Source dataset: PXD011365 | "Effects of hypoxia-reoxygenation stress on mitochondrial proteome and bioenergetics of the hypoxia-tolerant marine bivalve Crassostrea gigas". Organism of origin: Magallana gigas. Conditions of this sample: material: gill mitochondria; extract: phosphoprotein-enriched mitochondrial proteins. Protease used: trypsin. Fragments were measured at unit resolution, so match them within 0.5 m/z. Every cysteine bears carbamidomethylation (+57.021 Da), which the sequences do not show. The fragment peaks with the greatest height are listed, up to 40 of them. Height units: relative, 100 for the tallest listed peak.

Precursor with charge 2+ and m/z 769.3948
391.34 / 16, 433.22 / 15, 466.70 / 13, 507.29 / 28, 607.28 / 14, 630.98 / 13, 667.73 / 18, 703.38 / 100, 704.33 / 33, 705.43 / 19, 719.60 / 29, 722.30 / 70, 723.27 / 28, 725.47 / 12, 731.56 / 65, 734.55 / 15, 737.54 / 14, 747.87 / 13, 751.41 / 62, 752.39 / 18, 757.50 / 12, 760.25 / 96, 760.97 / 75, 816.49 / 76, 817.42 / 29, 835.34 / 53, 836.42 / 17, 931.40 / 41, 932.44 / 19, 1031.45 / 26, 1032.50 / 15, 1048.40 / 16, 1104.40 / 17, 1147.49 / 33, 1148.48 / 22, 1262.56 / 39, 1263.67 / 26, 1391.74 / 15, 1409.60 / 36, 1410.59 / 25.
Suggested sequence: KFDSEDLPVSTATK [high, 90%]
PTMs: none
Molecular formula: C67H108N16O25
Monoisotopic mass: 1536.7672 Da
Bonds covered: 9 of 13
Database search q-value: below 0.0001
Precursor neutral mass: 1536.775 Da
Residues whose order the peaks leave open: S4-E5, S10-T13
Identified fragments: y5 (507.29), y7 (703.38), y8 (816.49), y9 (931.40), y11 (1147.49), y12 (1262.56), y13 (1409.60), b3 (391.34), b5 (607.28), b6 (722.30), b7 (835.34), b8 (932.44), b9 (1031.45), b13 (1391.74), b8²⁺ or y9²⁺ (466.70), prec-H2O²⁺ (760.25), y7 M+1 (704.33), b6 M+1 (723.27), y8 M+1 (817.42), b7 M+1 (836.42), b9 M+1 (1032.50), y11 M+1 (1148.48), y12 M+1 (1263.67), y13 M+1 (1410.59)